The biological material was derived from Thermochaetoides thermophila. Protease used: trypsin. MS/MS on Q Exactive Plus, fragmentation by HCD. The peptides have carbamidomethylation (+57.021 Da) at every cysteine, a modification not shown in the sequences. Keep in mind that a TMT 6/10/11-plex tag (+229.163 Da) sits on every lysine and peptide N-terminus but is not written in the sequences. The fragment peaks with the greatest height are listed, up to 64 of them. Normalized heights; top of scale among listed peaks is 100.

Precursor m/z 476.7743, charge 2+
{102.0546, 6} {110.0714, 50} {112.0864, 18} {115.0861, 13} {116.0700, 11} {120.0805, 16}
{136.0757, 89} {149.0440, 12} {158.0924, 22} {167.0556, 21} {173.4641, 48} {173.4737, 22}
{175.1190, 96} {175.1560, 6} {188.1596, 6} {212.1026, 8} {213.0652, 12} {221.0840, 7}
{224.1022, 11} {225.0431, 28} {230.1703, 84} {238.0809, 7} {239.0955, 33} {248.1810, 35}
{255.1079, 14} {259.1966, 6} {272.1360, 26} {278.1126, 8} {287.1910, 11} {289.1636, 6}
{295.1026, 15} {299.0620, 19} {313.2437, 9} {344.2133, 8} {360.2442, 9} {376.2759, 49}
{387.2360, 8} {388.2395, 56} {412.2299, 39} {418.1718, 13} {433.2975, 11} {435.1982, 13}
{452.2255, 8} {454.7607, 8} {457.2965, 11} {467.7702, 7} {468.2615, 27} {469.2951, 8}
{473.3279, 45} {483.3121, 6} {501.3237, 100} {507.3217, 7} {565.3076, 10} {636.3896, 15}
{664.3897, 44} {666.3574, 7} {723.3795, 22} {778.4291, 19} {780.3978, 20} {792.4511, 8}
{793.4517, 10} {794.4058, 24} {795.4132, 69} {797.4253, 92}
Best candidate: GTGYIGR
ID confidence: likely, 75%
Close rivals: nothing close
Annotated peaks:
112.0864  R-NH3 immonium
136.0757  Y immonium
158.0924  y1-NH3
175.1190  y1
230.1703  cleaved tag
259.1966  a1
287.1910  b1
360.2442  a2
388.2395  b2
467.7702  p-H2O^2+
468.2615  p-NH3^2+
565.3076  y5
666.3574  y6
778.4291  b6